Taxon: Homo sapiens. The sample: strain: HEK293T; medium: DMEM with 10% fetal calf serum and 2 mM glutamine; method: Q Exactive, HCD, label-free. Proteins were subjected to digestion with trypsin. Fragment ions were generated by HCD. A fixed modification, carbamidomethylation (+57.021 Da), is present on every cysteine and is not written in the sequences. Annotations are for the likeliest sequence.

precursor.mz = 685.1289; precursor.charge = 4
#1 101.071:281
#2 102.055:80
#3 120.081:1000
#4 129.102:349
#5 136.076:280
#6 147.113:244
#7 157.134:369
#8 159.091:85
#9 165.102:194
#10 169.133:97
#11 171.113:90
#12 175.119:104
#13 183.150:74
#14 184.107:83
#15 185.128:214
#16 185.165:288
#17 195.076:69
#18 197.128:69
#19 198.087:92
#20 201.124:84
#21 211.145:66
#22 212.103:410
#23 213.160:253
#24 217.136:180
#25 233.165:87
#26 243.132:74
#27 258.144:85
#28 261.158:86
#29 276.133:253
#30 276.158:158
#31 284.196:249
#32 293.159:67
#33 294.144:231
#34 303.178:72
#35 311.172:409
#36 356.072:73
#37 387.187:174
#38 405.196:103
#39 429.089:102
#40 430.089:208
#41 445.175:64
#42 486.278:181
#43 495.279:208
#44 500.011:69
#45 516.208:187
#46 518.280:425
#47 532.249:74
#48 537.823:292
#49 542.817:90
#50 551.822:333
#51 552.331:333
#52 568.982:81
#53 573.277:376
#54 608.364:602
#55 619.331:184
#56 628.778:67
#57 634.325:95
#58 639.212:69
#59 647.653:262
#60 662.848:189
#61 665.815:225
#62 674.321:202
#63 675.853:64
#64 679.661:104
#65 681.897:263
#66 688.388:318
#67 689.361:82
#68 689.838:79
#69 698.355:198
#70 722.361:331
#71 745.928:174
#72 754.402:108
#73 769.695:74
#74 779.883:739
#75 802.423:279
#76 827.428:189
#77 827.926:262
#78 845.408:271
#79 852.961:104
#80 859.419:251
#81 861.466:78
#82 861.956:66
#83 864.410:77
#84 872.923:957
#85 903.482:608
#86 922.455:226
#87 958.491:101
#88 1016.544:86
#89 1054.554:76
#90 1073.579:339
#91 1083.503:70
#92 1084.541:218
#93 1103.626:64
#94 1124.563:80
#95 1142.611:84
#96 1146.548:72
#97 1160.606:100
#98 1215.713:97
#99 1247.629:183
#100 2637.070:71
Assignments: {"147.11": "y1 +K", "276.16": "y2 +E", "405.20": "y3 +E", "518.28": "y4 +I", "688.39": "y6 +GI", "802.42": "y7 +N", "903.48": "y8 +T", "1016.54": "y9 +L", "1073.58": "y10 +G", "1160.61": "y11 +S", "1247.63": "y12 +S", "185.13": "b2 +AI", "495.28": "b10++", "551.82": "b11++ +I", "1215.71": "b12 +L", "608.36": "b12++", "681.90": "b13++ +F", "745.93": "b14++ +Q", "861.47": "b17++ +SSG", "129.10": "y1-H2O", "258.14": "y2-H2O", "387.19": "y3-H2O", "1142.61": "y11-H2O", "486.28": "b10-H2O++", "542.82": "b11-H2O++", "852.96": "b17-NH3++", "157.13": "a2", "284.20": "internal GII", "101.07": "imm(Q)", "102.06": "imm(E)", "120.08": "imm(F)"}
Proposed peptide: AIKGPHLANSILFQSSGLTNGIIEEK - very strong, 99%
Chemical formula: C122H201N33O38
Calculated monoisotopic mass: 2736.4810 Da
Mass error: +2.0 ppm
Intensity explained: 40%
Bonds covered: 16 of 25
Source protein: Guanine nucleotide-binding protein-like 3 (GNL3, Q9BVP2)
Observed mass: 2736.486 Da
Stretches of unproven order: A1-I2, K3-S10, G21-I22